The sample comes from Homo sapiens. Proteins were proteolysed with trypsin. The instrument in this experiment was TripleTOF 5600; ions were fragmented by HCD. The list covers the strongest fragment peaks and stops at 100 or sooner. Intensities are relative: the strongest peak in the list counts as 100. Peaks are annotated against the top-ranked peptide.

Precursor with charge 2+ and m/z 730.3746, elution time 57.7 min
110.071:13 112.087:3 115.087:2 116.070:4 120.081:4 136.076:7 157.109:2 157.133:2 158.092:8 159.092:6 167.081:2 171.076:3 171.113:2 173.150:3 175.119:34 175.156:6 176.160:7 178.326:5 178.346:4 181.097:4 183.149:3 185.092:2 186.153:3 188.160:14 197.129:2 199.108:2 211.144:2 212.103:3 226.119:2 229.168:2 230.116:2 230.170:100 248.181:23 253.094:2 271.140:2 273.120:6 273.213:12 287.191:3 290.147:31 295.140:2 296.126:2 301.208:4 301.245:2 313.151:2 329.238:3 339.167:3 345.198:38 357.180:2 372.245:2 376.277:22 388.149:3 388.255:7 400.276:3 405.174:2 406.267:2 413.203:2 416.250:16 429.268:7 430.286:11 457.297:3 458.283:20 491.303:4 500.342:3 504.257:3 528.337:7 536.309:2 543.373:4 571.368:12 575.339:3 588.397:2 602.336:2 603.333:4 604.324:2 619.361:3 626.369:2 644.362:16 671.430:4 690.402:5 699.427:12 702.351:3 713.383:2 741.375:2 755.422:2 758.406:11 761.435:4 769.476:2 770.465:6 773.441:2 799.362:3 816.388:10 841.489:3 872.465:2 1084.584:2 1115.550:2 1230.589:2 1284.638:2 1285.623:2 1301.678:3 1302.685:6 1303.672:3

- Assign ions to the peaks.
  y1 = 175.119 | y2 = 290.147 | y3 = 405.174 | y6 = 702.351 | y7 = 816.388 | b1 = 416.250 | b3 = 644.362 | b4 = 758.406 | b9 = 1285.623 | y1-H2O = 157.109 | y1-NH3 = 158.092 | y2-NH3 = 273.120 | y3-NH3 = 388.149 | y7-NH3 = 799.362 | b4-NH3 = 741.375 | a1 = 388.255 | NPT-H2O internal = 295.140 | NPT internal = 313.151 | PTVD internal = 413.203 | immonium R-NH3 = 112.087 | immonium W = 159.092 | whole tag = 230.170

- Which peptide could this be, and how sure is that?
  {"[TMT6plex]-WIDNPTVDDR": "confident"}
Apparently also in the isolation window: [TMT6plex]-DLLQAAQDK[TMT6plex], charge 2, m/z 730.43; its peaks: y1 = 376.277 | b2 = 458.283 | y2 = 491.303 | b3 = 571.368 | y3 = 619.361 | y4 = 690.402 | b4 = 699.427 | y5 = 761.435 | b5 = 770.465 | b8 = 1084.584